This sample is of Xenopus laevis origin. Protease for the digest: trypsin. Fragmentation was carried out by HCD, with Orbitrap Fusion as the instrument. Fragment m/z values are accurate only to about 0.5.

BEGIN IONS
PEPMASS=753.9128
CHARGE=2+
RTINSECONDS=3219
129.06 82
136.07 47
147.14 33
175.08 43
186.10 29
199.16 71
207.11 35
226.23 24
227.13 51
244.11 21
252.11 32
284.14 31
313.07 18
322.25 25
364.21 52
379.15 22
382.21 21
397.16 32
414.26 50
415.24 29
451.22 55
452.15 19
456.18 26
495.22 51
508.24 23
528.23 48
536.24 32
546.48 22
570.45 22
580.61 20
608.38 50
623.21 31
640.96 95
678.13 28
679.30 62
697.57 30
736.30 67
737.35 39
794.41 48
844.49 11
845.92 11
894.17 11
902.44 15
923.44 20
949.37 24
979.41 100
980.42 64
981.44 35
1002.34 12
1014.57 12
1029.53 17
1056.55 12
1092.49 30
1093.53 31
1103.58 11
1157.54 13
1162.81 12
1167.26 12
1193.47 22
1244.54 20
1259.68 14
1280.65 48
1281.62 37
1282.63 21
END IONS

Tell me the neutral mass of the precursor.
1505.811 Da, calculated as (m/z − 1.00728) × 2.

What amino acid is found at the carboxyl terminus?
Arginine, symbol R.

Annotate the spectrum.
- y1+, 175.08
- y3+, 451.22
- y5+, 679.30
- y6+, 794.41
- y8+, 979.41
- y9+, 1092.49
- y10+, 1193.47
- y11+, 1280.65
- y11++, 640.96
- y12++, 697.57
- b2+, 227.13
- b4+, 415.24
- b5+, 528.23
- b10+, 1056.55
- b9-H2O+, 923.44
- a2+, 199.16
- y3+ isotope, 452.15
- y8+ isotope, 980.42
- y11+ isotope, 1281.62

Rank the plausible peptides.
LLSTIGKDLDFER
Probability: 99%

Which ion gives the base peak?
The peak at m/z 979.41 is the ion y8+, which here means the last 8 residues (GKDLDFER), charge 1+.

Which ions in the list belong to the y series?
y1, y3, y5, y6, y8, y9, y10, y11 and y12.